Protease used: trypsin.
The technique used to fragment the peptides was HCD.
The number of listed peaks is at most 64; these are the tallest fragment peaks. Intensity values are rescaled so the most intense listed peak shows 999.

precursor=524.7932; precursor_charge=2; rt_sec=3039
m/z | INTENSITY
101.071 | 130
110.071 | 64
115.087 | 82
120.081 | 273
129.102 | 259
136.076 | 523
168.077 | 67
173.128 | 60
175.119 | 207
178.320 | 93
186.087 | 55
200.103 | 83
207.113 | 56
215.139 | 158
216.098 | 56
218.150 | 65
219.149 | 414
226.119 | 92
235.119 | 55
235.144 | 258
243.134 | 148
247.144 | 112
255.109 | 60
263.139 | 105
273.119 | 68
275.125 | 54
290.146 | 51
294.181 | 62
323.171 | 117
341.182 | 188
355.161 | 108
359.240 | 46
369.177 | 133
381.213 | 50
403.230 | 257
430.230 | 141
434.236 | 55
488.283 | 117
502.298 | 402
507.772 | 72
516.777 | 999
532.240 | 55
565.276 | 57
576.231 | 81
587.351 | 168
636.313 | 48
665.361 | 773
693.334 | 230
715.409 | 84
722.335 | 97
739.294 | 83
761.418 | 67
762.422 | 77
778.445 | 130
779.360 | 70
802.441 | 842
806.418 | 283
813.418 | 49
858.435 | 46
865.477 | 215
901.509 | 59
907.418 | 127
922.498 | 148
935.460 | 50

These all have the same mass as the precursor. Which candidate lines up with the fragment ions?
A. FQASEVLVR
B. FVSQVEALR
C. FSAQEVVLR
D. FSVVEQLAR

The answer is B, FVSQVEALR. Matches among the b and y ions: 2 for A, 9 for B, 2 for C and 4 for D.

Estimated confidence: near certain
Assignments: 101.071: imm. Q; 120.081: imm. F; 175.119: y(1); 219.149: a(2); 247.144: b(2); 294.181: y(5)++; 359.240: y(3); 488.283: y(4); 587.351: y(5); 715.409: y(6); 802.441: y(7); 901.509: y(8)
Another precursor seems to contribute: QGSIYVLDR [z=2] - 186.087: b(2); 273.119: b(3); 290.146: y(2); 403.230: y(3); 502.298: y(4); 665.361: y(5); 761.418: b(7); 778.445: y(6); 865.477: y(7); 922.498: y(8)